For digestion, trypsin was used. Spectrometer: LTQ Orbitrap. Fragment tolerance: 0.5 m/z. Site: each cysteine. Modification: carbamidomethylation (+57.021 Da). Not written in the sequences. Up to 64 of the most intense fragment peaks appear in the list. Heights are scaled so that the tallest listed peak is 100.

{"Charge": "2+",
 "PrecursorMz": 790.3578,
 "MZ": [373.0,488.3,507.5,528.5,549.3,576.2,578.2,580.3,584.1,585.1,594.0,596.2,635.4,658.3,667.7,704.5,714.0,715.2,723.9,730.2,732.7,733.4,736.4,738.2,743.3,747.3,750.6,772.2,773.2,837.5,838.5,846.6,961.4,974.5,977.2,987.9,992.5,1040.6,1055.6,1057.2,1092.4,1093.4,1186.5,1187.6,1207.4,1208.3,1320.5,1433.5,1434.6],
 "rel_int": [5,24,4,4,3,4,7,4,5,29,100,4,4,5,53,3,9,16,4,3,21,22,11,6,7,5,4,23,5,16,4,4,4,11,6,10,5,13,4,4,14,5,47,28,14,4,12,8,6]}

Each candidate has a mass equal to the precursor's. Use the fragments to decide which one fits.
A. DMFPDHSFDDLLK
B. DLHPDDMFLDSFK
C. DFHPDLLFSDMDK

Candidate A: DMFPDHSFDDLLK.

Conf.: firm, 99%
Interpreted peaks:
y4: 488.3
a5: 578.2
y10++: 594.0
y11-H2O++: 658.3
y11++: 667.7
a6: 715.2
y12-H2O++: 723.9
y12++: 732.7
b6: 743.3
y7: 837.5
y7 isotope: 838.5
y8: 974.5
b8: 977.2
b9: 1092.4
b9 isotope: 1093.4
y10: 1186.5
y10 isotope: 1187.6
b10: 1207.4
b10 isotope: 1208.3
b11: 1320.5
b12: 1433.5
b12 isotope: 1434.6